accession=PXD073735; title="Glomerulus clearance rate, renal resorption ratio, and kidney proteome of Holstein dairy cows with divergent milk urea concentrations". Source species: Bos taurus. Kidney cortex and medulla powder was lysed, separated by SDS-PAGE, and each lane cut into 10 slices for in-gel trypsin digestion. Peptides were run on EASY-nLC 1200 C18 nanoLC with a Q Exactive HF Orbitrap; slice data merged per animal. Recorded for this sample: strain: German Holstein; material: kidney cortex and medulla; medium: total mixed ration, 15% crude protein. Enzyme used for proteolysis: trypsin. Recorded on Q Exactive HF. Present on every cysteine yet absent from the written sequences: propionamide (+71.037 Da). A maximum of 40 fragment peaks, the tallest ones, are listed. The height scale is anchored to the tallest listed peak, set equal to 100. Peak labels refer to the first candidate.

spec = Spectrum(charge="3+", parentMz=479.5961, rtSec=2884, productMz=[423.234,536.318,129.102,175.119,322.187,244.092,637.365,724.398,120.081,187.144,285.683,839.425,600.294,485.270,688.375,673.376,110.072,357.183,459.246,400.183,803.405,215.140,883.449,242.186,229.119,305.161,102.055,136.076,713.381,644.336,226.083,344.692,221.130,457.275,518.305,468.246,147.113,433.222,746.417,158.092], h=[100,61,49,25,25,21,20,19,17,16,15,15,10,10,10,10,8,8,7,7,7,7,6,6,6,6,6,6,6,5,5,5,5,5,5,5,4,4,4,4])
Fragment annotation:
Imm-E 102.055
Imm-F 120.081
y1-NH3 158.092
y1 175.119
int. TL-CO 187.144
int. TL 215.140
int. NE-H2O 226.083
int. ID 229.119
b2 242.186
int. NE 244.092
y2-NH3 305.161
y2 322.187
y3 423.234
a4 457.275
b4-NH3 468.246
b4 485.270
y4-H2O 518.305
y4 536.318
y5 637.365
b6 713.381
y6 724.398
y7 839.425
b8-H2O 883.449
Sequence: IKNEIDSTLTFR (confidence 95%)
Mods: none; Calculated monoisotopic mass: 1435.7671 Da; Precursor error: -0.4 ppm; Explained intensity: 70%; Bonds covered: 9 of 11; Protein match: Succinate dehydrogenase [ubiquinone] iron-sulfur subunit, mitochondrial (SDHB, Q3T189); Position in protein: 79-90; Protein's organism: Bos taurus